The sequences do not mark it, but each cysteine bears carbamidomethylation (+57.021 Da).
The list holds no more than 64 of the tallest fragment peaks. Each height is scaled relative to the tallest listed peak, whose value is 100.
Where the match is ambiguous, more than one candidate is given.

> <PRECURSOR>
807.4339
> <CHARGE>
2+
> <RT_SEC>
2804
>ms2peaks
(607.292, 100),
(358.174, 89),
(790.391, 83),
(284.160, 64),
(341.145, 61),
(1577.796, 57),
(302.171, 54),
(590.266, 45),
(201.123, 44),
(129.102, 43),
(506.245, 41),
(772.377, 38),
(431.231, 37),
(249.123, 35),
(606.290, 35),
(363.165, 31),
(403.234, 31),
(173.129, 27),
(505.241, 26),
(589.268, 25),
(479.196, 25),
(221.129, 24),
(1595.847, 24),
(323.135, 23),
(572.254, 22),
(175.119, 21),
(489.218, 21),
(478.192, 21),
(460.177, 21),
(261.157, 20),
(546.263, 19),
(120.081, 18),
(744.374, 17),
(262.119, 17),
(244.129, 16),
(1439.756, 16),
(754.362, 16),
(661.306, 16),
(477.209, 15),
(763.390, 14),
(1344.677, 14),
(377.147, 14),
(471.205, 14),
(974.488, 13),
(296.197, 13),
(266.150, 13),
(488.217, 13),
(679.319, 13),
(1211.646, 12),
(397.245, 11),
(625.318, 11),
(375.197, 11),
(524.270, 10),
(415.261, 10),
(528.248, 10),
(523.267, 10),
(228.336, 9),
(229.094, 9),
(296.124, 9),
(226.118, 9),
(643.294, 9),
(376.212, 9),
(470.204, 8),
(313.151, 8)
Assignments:
y1	175.119
y3	403.234
y9	974.488
y12	1344.677
b11	1211.646
b13	1439.756
y7-17	772.377
Possible sequences:
* LREQLANTGVEVER | good
PTMs: none
Molecular formula: C67H116N22O24
Monoisotopic mass: 1612.8533 Da
Mass error: -0.0 ppm
Intensity explained: 9%
Bonds covered: 4 of 13
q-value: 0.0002
Neutral mass: 1612.853 Da
Order taken from the database: L1-R2, E3-L5, A6-E11, V12-E13

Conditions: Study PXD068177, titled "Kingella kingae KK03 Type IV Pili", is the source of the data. The sample derives from Kingella kingae PYKK081. Sample conditions: strain: KK03; genotype: wild type; material: purified type IV pili; medium: chocolate agar. The protease used was trypsin. Instrument: Orbitrap Exploris 480.